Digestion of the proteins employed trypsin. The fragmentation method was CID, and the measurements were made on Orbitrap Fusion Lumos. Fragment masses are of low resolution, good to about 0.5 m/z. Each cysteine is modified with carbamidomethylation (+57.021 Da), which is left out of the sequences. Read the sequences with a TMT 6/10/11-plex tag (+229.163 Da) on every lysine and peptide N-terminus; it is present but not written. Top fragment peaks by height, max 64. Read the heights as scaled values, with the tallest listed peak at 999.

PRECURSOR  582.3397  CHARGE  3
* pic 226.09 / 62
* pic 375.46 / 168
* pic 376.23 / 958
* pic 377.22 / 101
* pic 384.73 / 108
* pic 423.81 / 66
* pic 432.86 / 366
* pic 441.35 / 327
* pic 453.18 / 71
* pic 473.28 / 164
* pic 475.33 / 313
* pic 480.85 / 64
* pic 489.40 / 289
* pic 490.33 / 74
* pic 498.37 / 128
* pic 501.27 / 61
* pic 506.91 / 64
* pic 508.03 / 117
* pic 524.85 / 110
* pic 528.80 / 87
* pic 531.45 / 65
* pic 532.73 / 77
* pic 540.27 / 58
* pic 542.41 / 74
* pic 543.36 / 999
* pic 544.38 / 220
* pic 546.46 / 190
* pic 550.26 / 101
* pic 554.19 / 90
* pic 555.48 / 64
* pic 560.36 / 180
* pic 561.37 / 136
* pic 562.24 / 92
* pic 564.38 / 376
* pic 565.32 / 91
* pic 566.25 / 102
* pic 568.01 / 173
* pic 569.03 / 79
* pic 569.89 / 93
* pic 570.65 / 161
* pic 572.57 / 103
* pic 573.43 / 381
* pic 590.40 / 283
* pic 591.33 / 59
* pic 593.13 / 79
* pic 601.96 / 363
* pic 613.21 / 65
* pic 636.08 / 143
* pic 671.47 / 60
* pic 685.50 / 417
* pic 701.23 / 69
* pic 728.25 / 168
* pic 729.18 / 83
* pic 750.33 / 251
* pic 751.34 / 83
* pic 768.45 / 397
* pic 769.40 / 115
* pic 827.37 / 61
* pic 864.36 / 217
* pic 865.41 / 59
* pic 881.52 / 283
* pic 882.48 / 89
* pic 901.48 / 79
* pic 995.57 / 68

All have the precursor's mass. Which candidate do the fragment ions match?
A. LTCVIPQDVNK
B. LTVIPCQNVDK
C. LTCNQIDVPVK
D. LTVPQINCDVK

Answer: D

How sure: 99%
Marked peaks: b3 = 543.36; y1 = 376.23; b10(2+) = 685.50; b5 = 768.45; y5(2+) = 432.86; y8(2+) = 601.96; b6(2+) = 441.35; y2 = 475.33; y6(2+) or b7-H2O(2+) = 489.40; y3 = 590.40; b6 = 881.52; y4 = 750.33; b3 isotope = 544.38; y5 = 864.36; b9(2+) = 636.08; b7(2+) = 498.37; b5 isotope = 769.40; b5(2+) = 384.73; y1 isotope = 377.22; b6 isotope = 882.48; y4 isotope = 751.34; b7 = 995.57; y5-H2O(2+) = 423.81; y5 isotope = 865.41; y3 isotope = 591.33